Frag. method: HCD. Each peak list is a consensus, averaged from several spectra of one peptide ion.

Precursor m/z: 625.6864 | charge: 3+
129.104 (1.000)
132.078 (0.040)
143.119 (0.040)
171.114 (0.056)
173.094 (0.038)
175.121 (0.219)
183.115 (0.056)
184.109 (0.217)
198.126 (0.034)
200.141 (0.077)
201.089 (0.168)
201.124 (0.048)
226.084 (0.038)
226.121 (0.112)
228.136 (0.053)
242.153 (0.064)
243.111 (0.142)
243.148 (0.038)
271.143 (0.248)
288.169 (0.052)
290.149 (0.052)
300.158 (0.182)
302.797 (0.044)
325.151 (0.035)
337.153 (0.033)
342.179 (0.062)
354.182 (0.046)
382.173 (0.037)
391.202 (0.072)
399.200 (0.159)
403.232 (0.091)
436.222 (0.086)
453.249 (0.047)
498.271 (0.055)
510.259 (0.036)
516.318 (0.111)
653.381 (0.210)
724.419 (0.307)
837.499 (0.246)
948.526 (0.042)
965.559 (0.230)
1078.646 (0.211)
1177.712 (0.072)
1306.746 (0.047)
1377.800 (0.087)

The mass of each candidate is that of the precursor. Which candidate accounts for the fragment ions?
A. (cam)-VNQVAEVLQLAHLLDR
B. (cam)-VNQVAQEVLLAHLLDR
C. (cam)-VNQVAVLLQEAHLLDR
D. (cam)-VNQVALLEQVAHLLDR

A = (cam)-VNQVAEVLQLAHLLDR. The b and y ions that match come to 15 for A, 12 for B, 11 for C and 11 for D.

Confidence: confident, 99%
Assignments: 129.104: a1, 724.419: y6, 271.143: b2, 837.499: y7, 965.559: y8, 175.121: y1, 1078.646: y9, 653.381: y5, 300.158: VAE internal, 201.089: AE internal, 399.200: b3, 243.111: NQ internal, 516.318: y4, 403.232: y3, 1377.800: y12, 200.141: QV-CO internal, 1177.712: y10, 242.153: LQ internal, 342.179: NQV internal, 171.114: VA internal, 498.271: b4, 228.136: QV internal, 290.149: y2, 1306.746: y11, 948.526: y8-NH3, 143.119: VA-CO internal, 243.148: a2, 173.094: AE-CO internal, 382.173: b3-NH3